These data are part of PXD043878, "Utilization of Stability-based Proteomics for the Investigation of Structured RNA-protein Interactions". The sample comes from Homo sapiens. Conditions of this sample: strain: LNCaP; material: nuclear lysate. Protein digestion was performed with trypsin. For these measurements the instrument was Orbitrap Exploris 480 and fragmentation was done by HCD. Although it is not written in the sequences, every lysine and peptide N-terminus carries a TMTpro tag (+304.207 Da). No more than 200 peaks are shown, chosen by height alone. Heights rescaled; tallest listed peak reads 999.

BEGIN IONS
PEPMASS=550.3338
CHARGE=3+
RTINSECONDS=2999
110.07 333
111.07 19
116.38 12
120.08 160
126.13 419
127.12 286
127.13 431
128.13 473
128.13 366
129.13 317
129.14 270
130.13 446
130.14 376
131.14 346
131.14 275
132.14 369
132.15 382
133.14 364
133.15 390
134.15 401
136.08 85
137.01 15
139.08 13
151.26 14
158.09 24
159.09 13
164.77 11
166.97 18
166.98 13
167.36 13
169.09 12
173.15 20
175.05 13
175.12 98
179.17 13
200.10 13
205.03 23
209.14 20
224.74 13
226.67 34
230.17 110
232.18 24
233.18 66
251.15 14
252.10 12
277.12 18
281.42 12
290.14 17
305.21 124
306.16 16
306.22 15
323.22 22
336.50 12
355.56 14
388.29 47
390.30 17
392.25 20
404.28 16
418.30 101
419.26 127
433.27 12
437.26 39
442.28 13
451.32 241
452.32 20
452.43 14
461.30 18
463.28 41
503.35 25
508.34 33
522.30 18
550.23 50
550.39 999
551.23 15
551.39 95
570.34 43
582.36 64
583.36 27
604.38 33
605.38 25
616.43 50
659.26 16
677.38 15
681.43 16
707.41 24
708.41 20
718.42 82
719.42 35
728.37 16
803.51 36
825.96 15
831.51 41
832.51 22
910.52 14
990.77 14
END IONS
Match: LWNLHVMK, probability 99%
Formula: C65[13C]14H127N15[15N]4O16S
Calculated mass: 1647.9780 Da
Share of listed intensity explained: 72%
Bond coverage: 7 of 7
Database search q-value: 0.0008
Measured neutral mass: 1647.980 Da
Residues the ladder does not order: none
Peaks accounted for: 128.13 is reporter ion, 130.13 is reporter ion, 127.13 is reporter ion, 126.13 is reporter ion, 134.15 is reporter ion, 133.15 is reporter ion, 132.15 is reporter ion, 130.14 is reporter ion, 132.14 is reporter ion, 128.13 is reporter ion, 133.14 is reporter ion, 131.14 is reporter ion, 110.07 is H immonium, 129.13 is reporter ion, 127.12 is reporter ion, 131.14 is reporter ion, 129.14 is reporter ion, 451.32 is y1, 305.21 is tag ion, 418.30 is b1, 718.42 is b3, 582.36 is y2, 831.51 is b4, 803.51 is a4, 719.42 is b3+i, 604.38 is b2, 583.36 is y2+i, 605.38 is b2+i, 832.51 is b4+i, 452.32 is y1+i, 111.07 is H immonium+i, 390.30 is a1, 681.43 is y3, 306.22 is tag ion+i, 159.09 is W immonium